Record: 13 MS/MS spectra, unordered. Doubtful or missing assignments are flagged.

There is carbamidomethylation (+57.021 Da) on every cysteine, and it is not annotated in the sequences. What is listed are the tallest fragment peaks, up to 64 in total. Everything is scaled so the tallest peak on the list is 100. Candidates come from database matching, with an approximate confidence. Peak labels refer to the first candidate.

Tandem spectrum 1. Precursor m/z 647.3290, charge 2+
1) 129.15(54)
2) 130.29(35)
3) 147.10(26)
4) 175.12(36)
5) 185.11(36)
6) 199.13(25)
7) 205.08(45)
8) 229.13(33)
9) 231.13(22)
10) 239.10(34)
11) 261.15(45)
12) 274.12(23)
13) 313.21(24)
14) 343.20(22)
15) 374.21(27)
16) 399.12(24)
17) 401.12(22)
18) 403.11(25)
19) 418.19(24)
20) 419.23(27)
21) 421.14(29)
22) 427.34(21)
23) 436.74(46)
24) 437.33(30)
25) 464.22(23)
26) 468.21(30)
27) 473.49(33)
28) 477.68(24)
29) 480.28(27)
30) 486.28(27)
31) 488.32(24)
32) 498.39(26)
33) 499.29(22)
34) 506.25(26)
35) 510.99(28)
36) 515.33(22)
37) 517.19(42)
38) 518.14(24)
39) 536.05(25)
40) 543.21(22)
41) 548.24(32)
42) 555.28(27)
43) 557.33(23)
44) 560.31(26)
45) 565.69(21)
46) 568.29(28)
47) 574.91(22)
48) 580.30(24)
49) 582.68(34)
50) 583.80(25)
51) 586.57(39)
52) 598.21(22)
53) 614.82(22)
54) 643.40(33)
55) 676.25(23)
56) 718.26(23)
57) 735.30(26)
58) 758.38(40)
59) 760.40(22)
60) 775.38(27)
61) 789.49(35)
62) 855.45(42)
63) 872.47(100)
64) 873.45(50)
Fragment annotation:
y1 +K: 147.10
y2 +N: 261.15
y3 +L: 374.21
y4 +V: 473.49
y5 +S: 560.31
y7 +NT: 775.38
y8 +P: 872.47
y8 2+: 436.74
b2 +FG: 205.08
b4 +TD: 421.14
y1-H2O: 129.15
b4-H2O: 403.11
y8 M+1: 873.45
What it could be:
* FGTDPNTSVLNK isolated at M+1 (prob. 99%)
Source protein: Glucose-methanol-choline oxidoreductase (Tery_1077, Q116X8); Measured neutral mass: 1292.643 Da (M+1 peak)

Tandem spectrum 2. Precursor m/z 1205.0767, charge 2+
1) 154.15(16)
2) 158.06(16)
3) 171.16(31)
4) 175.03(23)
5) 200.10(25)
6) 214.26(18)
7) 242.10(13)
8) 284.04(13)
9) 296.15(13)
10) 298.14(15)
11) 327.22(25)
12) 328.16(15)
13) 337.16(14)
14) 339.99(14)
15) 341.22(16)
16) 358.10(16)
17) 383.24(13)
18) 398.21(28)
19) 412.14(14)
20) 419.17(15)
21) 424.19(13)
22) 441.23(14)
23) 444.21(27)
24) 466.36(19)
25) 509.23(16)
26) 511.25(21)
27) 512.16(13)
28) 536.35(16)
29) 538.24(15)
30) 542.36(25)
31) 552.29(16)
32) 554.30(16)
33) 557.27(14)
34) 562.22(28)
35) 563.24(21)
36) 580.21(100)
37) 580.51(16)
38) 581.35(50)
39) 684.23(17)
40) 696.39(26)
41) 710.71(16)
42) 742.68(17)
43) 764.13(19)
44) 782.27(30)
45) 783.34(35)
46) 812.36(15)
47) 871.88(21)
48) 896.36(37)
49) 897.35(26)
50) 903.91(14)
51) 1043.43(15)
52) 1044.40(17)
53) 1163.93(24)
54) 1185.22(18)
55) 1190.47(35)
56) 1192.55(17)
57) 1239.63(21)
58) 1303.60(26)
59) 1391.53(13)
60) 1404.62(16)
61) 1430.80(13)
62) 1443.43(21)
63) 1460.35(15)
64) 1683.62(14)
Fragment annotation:
y1 +R: 175.03
y4 +NQY: 580.21
y6 +SN(deam): 782.27
y7 +N: 896.36
y8 +F: 1043.43
y9 +F: 1190.47
y10 +L: 1303.60
b2 +QI: 242.10
b4 +AQ: 441.23
y1-NH3: 158.06
y4-H2O: 562.22
b3-NH3: 296.15
b4-NH3: 424.19
b5-NH3: 511.25
y7 M+1: 897.35
What it could be:
* QIAQSSLYQSLFFNSN(deam)NQYR (prob. 90%)
* QIAQSSLYQSLFFNSNN(deam)QYR (prob. 5%)
Source protein: Phycobilisome linker polypeptide (Tery_0999, Q117E7); Measured neutral mass: 2408.139 Da

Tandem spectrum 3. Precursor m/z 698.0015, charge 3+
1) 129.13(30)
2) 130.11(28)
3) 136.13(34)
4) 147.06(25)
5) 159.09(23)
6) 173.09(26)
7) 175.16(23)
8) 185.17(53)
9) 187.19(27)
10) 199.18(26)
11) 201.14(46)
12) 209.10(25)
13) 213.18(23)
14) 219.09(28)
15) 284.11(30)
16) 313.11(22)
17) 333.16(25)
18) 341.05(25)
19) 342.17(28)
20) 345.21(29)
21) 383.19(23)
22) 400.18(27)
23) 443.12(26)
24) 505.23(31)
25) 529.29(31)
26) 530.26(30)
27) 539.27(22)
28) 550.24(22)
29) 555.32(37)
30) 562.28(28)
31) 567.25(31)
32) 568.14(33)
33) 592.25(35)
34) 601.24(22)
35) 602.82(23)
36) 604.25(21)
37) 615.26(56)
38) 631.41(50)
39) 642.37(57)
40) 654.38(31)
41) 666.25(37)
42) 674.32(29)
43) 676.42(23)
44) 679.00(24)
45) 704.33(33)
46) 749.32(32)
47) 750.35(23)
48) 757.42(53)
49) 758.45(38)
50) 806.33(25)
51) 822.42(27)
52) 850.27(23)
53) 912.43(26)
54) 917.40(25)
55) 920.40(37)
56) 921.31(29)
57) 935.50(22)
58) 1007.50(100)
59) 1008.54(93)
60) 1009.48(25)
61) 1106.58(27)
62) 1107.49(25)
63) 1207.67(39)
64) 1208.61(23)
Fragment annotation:
y1 +R: 175.16
y3 +KP: 400.18
y4 +E: 529.29
y5 +L: 642.37
y6 +D: 757.42
y7 +Y: 920.40
y8 +S: 1007.50
y9 +V: 1106.58
y10 +T: 1207.67
y10 2+: 604.25
y12 2+ +AE: 704.33
y3-NH3: 383.19
b2-H2O: 209.10
b5-NH3: 568.14
b6-H2O: 666.25
a2: 199.18
Y immonium: 136.13
y10 M+1: 1208.61
What it could be:
* EPEDNVAETVSYDLEKPR isolated at M+1 (prob. 99%)
Source protein: Translation initiation factor IF-2 (infB, Q10XM3); Measured neutral mass: 2090.983 Da (M+1 peak)

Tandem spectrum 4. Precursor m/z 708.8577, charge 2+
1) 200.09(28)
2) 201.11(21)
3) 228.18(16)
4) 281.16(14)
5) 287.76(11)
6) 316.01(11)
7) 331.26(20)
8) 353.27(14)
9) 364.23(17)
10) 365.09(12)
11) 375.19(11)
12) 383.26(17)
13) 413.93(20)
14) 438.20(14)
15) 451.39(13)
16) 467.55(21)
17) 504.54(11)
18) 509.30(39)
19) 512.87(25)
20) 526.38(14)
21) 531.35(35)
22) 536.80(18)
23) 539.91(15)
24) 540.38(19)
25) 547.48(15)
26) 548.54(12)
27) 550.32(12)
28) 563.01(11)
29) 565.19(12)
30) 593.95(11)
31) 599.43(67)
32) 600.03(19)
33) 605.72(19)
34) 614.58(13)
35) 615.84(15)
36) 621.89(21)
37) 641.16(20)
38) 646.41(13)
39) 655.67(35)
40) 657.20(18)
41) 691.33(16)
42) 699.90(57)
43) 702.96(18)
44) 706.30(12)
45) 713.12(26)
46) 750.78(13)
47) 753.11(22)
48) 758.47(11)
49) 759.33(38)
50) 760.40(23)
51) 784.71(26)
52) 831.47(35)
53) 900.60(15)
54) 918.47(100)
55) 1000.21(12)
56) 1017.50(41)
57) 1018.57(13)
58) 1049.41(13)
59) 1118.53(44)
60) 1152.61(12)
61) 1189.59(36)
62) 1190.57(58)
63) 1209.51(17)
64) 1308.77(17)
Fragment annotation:
y3 +VGR: 331.26
y5 +AE: 531.35
y6 +D: 646.41
y8 +GG: 760.40
y9 +A: 831.47
y10 +S: 918.47
y11 +V: 1017.50
y11 2+: 509.30
y12 +T: 1118.53
y13 +A: 1189.59
b2 +QV: 228.18
b3-H2O: 281.16
b4-NH3: 383.26
a2: 200.09
p-H2O 2+: 699.90
y11 M+1: 1018.57
What it could be:
* QVATVSAGGDAEVGR (prob. 99%)
Source protein: Chaperonin GroEL 1 (groEL1, Q119S1); Measured neutral mass: 1415.701 Da

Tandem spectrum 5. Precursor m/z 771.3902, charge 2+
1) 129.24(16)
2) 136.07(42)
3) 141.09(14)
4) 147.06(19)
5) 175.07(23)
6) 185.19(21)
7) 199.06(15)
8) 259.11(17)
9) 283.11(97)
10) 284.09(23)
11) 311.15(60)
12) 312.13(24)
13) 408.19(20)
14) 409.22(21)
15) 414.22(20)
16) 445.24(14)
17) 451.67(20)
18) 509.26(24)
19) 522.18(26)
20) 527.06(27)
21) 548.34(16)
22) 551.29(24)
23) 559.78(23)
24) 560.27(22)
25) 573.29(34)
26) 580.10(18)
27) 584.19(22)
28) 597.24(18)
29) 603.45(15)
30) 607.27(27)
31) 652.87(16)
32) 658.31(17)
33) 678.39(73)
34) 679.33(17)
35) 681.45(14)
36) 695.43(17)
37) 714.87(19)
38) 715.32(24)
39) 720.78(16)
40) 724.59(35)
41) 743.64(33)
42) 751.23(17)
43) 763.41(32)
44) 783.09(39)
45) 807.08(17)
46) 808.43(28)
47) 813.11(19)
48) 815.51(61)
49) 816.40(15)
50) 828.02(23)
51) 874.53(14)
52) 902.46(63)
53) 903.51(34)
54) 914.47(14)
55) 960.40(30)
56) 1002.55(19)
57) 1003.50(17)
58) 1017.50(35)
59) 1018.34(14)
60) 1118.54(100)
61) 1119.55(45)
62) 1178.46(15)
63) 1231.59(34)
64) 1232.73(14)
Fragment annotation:
y1 +R: 175.07
y3 +YA: 409.22
y4 +L: 522.18
y6 +GV: 678.39
y7 +H: 815.51
y7 2+: 408.19
y8 +S: 902.46
y9 +D: 1017.50
y9 2+: 509.26
y10 +T: 1118.54
y10 2+: 559.78
y11 +L: 1231.59
b2 +YF: 311.15
b9-H2O: 1002.55
a2: 283.11
y6 M+1: 679.33
y7 M+1: 816.40
y8 M+1: 903.51
y9 M+1: 1018.34
y10 M+1: 1119.55
y11 M+1: 1232.73
What it could be:
* YFLTDSHGVLYAR (prob. 99%)
Source protein: Glycoside hydrolase, family 57 (Tery_0045, Q11AB3); Measured neutral mass: 1540.766 Da

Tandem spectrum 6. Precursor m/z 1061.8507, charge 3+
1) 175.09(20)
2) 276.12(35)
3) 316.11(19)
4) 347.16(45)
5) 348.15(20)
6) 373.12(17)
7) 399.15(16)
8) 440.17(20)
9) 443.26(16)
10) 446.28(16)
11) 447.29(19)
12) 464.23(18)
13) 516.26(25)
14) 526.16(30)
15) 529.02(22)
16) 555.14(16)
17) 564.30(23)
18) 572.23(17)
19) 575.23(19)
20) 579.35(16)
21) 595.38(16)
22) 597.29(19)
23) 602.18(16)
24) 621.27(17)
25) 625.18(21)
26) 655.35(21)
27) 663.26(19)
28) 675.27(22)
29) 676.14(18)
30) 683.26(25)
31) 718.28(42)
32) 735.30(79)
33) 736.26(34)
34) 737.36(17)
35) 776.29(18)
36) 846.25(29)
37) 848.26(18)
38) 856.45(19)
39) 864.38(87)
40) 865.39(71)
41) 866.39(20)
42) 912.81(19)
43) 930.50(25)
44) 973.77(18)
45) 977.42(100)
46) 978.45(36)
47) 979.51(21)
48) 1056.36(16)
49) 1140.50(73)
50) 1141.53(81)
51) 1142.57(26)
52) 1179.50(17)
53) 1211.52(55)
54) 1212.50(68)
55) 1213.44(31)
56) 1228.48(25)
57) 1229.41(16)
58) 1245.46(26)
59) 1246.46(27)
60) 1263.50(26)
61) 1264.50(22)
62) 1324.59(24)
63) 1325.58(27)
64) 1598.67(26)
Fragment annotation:
y1 +R: 175.09
y3 +AT: 347.16
y4 +V: 446.28
y5 +E: 575.23
y6 +C: 735.30
y7 +E: 864.38
y8 +L: 977.42
y9 +Y: 1140.50
y10 +A: 1211.52
y11 +L: 1324.59
y16 2+: 912.81
b7: 718.28
b13: 1263.50
b19 2+: 930.50
b6-H2O: 572.23
b13-H2O: 1245.46
b13-NH3: 1246.46
y2 or b3: 276.12
y6 M+1: 736.26
y8 M+1: 978.45
b13 M+1: 1264.50
What it could be:
* FAGVNTQTANN(deam)GSPILSDALAYLECEVATR (prob. 70%)
* FAGVNTQTAN(deam)NGSPILSDALAYLECEVATR (prob. 15%)
Source protein: Flavin reductase-like, FMN-binding (Tery_0302, Q119P3); Measured neutral mass: 3182.530 Da

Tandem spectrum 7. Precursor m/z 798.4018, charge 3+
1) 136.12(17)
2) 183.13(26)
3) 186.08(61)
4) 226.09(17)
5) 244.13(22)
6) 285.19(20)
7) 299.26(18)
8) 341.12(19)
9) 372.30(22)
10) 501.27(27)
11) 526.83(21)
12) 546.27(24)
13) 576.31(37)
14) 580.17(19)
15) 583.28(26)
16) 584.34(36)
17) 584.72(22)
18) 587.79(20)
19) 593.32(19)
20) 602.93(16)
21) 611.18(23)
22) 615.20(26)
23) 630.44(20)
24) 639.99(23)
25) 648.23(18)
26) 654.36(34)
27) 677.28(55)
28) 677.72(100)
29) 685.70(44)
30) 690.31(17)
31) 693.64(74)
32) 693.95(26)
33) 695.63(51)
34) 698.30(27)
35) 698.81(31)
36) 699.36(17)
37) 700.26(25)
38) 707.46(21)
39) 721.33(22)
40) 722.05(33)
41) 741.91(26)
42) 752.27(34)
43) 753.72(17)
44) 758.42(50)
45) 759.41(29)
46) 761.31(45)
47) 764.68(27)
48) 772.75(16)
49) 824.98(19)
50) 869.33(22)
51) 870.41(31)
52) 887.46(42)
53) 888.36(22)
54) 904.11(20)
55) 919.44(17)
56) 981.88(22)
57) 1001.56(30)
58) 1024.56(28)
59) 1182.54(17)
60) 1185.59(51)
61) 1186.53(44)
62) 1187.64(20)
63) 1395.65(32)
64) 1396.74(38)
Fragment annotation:
y2 +PK: 244.13
y3 +K: 372.30
y5 +PD: 584.34
y7 +SS: 758.42
y8 +E: 887.46
y11 +GQL: 1185.59
y11 2+: 593.32
y13 +PI: 1395.65
y13 2+: 698.81
b2 +AN: 186.08
b3 +L: 299.26
b8: 870.41
y2-H2O: 226.09
y6-NH3: 654.36
y7 M+1: 759.41
y8 M+1: 888.36
y11 M+1: 1186.53
What it could be:
* ANLDQQEAQPIGQLESSPDKPK (prob. 99%)
Source protein: Sulfite reductase [ferredoxin] (Tery_3544, Q10YP3); Measured neutral mass: 2392.184 Da

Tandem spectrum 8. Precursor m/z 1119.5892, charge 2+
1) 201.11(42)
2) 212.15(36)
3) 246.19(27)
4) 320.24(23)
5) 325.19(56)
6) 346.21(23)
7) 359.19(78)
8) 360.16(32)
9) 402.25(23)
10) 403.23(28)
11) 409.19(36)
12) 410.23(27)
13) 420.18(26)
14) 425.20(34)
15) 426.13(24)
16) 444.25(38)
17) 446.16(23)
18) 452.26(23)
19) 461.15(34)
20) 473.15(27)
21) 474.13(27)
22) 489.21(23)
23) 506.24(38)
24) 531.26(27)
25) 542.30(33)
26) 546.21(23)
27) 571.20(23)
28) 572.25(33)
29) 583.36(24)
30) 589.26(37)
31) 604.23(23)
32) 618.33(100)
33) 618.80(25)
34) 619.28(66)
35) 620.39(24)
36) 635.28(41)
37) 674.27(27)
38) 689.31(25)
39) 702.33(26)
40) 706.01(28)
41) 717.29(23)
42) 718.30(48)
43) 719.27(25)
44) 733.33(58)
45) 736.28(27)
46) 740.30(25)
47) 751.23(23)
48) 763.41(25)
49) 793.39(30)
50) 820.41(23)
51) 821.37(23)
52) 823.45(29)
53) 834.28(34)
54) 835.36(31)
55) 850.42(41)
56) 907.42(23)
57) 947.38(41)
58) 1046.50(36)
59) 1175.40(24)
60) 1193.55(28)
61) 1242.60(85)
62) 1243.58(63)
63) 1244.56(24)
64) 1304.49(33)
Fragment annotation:
y2 +VK: 246.19
y4 +GV: 402.25
y5 +E: 531.26
y6 +S: 618.33
y7 +N(deam): 733.33
y8 +T: 834.28
y9 +L: 947.38
y10 +V: 1046.50
y12 +PV: 1242.60
b3 +LPN: 325.19
a4: 444.25
a7: 821.37
y12 M+1: 1243.58
What it could be:
* LPNFFETFPVVLTN(deam)SEGVVK (prob. 99%)
Source protein: Photosystem II CP47 reaction center protein (psbB, Q10VU0); Measured neutral mass: 2237.164 Da

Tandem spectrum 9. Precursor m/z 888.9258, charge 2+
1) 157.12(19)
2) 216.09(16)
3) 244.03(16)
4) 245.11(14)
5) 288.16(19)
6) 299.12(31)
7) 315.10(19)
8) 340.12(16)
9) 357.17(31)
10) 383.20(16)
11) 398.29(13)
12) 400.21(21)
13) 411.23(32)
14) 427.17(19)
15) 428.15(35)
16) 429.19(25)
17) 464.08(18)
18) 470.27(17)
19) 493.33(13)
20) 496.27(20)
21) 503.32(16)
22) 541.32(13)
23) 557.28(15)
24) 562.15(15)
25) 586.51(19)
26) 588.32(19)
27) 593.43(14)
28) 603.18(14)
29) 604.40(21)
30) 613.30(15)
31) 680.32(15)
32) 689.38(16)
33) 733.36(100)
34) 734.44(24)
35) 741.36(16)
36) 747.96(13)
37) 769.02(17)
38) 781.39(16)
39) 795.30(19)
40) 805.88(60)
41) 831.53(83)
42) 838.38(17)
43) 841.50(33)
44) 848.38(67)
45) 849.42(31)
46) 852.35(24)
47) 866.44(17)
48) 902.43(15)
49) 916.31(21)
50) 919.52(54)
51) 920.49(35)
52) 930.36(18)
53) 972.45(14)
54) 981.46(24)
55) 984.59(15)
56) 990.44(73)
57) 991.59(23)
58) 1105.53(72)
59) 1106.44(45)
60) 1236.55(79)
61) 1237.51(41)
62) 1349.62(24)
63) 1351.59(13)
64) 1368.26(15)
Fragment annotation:
y2 +IR: 288.16
y5 +GSA: 503.32
y6 +T: 604.40
y7 +E: 733.36
y8 +N(deam): 848.38
y9 +A: 919.52
y10 +A: 990.44
y11 +D: 1105.53
y12 +M: 1236.55
y13 +L: 1349.62
b3 +LAN: 299.12
b4 +E: 428.15
b5 +L: 541.32
y9-NH3: 902.43
y10-H2O: 972.45
b4-NH3: 411.23
a4: 400.21
a2 or y1-H2O: 157.12
y7 M+1: 734.44
y8 M+1: 849.42
y9 M+1: 920.49
y10 M+1: 991.59
y11 M+1: 1106.44
y12 M+1: 1237.51
What it could be:
* LANELMDAAN(deam)ETGSAIR (prob. 98%)
Source protein: Small ribosomal subunit protein uS7 (rpsG, Q118Z4); Measured neutral mass: 1775.837 Da

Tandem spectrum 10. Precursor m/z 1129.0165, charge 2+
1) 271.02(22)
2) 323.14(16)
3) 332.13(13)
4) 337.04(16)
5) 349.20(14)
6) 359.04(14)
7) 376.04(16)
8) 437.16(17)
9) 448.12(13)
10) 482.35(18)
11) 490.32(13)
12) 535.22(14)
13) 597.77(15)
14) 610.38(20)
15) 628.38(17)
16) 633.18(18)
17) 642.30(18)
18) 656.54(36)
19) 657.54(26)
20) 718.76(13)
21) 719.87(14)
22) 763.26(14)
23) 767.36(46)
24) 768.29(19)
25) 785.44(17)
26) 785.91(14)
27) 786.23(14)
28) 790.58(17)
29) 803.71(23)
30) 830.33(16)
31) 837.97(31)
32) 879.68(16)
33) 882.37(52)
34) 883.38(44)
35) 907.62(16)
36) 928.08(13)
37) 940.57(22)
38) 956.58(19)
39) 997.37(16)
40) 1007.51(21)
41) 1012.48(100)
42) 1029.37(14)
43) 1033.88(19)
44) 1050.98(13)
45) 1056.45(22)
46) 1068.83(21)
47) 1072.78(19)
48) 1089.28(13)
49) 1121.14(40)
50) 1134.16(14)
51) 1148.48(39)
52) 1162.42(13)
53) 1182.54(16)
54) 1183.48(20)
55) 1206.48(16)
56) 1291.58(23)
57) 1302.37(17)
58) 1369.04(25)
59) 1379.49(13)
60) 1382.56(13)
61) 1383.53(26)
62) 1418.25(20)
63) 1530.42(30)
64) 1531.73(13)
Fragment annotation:
y3 +PSR: 359.04
y6 +MNY: 767.36
y7 +D: 882.37
y8 +D: 997.37
y10 +KG: 1182.54
y11 2+ +E: 656.54
y12 +A: 1382.56
y15 2+ +EVF: 879.68
b3 +QAA: 271.02
b6 +LDE: 628.38
b5-NH3: 482.35
b6-H2O: 610.38
b10-H2O: 1056.45
y6 M+1: 768.29
What it could be:
* QAALDEVFAEKGDDMNYPSR isolated at M+1 (prob. 99%)
Source protein: 6-phosphogluconolactonase (pgl, Q118T7); Measured neutral mass: 2256.018 Da (M+1 peak)

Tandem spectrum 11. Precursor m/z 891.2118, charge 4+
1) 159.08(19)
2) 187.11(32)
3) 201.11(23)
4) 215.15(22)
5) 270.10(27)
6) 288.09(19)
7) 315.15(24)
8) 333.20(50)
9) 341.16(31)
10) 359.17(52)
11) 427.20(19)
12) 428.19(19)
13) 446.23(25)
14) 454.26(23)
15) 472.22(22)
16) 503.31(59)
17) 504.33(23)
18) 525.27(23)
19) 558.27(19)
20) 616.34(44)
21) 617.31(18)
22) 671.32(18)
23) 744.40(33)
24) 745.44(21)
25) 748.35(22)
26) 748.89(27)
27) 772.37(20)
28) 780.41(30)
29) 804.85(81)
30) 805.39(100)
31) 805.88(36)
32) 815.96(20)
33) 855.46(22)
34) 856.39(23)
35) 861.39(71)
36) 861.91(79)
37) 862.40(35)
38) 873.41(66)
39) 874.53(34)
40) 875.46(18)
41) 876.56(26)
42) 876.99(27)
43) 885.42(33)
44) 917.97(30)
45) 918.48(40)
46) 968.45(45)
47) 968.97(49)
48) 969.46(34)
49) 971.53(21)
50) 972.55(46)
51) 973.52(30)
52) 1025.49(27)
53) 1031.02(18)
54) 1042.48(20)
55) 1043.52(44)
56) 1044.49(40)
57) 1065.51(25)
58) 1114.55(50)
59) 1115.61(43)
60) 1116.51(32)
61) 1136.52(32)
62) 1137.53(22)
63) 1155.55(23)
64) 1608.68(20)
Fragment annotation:
y3 +GEK: 333.20
y4 +L: 446.23
y5 +G: 503.31
y6 +L: 616.34
y7 +Q: 744.40
y8 +E: 873.41
y9 +V: 972.55
y10 +A: 1043.52
y11 +A: 1114.55
y11 2+: 558.27
y17: 1608.68
y18 2+ +I: 861.91
y19 2+ +I: 918.48
y20 2+ +T: 968.97
y31 3+: 1031.02
b2 +GT: 159.08
b3 +E: 288.09
b4 +A: 359.17
b5 +I: 472.22
b7 +AQ: 671.32
b8 +T: 772.37
b9 +L: 885.42
y3-H2O: 315.15
y8-H2O: 855.46
y8-NH3: 856.39
b3-H2O: 270.10
b4-H2O: 341.16
b5-H2O: 454.26
b6-H2O: 525.27
y15 2+ or b15-H2O 2+: 748.35
y5 M+1: 504.33
y6 M+1: 617.31
y8 M+1: 874.53
y9 M+1: 973.52
y11 M+1: 1115.61
What it could be:
* GTEAIAQTLADKQDAITIIGGGDSVAAVEQLGLGEK, carrying a sodium ion in place of a proton (+21.982 Da) at an undetermined site (prob. 90%)
Source protein: Phosphoglycerate kinase (pgk, Q10Z46); Measured neutral mass: 3560.818 Da

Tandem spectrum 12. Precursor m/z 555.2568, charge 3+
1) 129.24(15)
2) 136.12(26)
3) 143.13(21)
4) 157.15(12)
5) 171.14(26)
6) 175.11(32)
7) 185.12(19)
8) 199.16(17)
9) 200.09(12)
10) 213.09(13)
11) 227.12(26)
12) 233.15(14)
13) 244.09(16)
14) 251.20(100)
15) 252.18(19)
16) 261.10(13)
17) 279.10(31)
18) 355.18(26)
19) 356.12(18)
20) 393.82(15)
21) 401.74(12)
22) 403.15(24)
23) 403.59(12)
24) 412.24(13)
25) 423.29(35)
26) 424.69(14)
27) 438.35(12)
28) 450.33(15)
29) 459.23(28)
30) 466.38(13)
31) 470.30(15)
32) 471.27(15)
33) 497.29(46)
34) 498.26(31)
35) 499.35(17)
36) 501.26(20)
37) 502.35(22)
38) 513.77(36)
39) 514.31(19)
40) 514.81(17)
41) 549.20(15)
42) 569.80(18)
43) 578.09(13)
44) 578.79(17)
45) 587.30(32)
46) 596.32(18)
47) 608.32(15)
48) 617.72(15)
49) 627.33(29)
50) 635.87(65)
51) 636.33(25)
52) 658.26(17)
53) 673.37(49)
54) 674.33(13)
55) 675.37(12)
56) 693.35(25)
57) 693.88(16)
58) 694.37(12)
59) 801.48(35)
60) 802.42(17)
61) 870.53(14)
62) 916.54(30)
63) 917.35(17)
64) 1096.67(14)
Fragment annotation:
y1 +R: 175.11
y3 +LD: 403.15
y4 +V: 502.35
y6 +GN(deam): 674.33
y7 2+ +K: 401.74
y8 +N: 916.54
y8 2+: 459.23
y10 2+ +EQ: 587.30
y11 2+ +P: 635.87
y12 2+ +D: 693.35
b2 +DY: 279.10
y1-H2O: 157.15
y9-H2O 2+: 513.77
b2-H2O: 261.10
a2: 251.20
Y immonium: 136.12
y8 M+1: 917.35
What it could be:
* DYDPEQNKGN(deam)VLDR (prob. 75%)
* DYDPEQN(deam)KGNVLDR (prob. 20%)
Source protein: Photosystem I P700 chlorophyll a apoprotein A2 (psaB, Q10VT8); Measured neutral mass: 1662.749 Da

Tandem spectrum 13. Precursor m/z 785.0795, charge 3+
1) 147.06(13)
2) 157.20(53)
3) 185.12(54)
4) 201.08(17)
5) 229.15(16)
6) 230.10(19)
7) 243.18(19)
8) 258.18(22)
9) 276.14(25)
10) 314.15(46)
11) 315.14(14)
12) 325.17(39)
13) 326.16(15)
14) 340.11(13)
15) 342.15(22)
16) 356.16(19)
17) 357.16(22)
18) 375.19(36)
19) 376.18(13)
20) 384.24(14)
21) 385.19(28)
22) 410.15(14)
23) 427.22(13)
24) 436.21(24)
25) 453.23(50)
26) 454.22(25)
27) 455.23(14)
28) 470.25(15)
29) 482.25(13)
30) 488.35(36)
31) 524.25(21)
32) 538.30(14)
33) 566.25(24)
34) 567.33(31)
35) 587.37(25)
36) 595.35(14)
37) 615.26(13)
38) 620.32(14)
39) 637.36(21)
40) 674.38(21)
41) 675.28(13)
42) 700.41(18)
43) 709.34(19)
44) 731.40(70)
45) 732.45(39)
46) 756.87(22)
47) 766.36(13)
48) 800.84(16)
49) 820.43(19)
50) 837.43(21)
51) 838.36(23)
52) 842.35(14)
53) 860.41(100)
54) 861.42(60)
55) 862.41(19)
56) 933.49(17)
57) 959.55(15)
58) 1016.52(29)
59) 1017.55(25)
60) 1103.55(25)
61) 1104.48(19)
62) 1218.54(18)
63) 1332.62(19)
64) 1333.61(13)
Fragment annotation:
y1 +K: 147.06
y2 +E: 276.14
y3 +V: 375.19
y4 +I: 488.35
y5 +V: 587.37
y6 +S: 674.38
y7 +G: 731.40
y8 +E: 860.41
y9 +V: 959.55
y10 +G: 1016.52
y11 +S: 1103.55
y12 +N(deam): 1218.54
y13 +N: 1332.62
b2 +AL: 185.12
b3 +E: 314.15
b4 +A: 385.19
b5 +P: 482.25
b6 +L: 595.35
b7 +N: 709.34
b8 +Q: 837.43
y4-H2O: 470.25
b8-NH3: 820.43
a2: 157.20
a6: 567.33
y3-H2O or a4: 357.16
b19 2+ or b9-NH3: 933.49
y3 M+1: 376.18
y7 M+1: 732.45
y8 M+1: 861.42
y11 M+1: 1104.48
y13 M+1: 1333.61
What it could be:
* ALEAPLNQIANN(deam)SGVEGSVIVEK (prob. 70%)
* ALEAPLNQIAN(deam)NSGVEGSVIVEK (prob. 25%)
Source protein: Chaperonin GroEL 1 (groEL1, Q119S1); Measured neutral mass: 2352.217 Da

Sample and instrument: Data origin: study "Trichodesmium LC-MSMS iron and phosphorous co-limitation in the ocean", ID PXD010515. The sample was sourced from Trichodesmium erythraeum IMS101. The sample: strain: IMS101. Peptides were produced with trypsin as the protease. Measurements were performed with Orbitrap Fusion as the instrument. Low-resolution MS/MS; allow 0.5 m/z on fragment masses.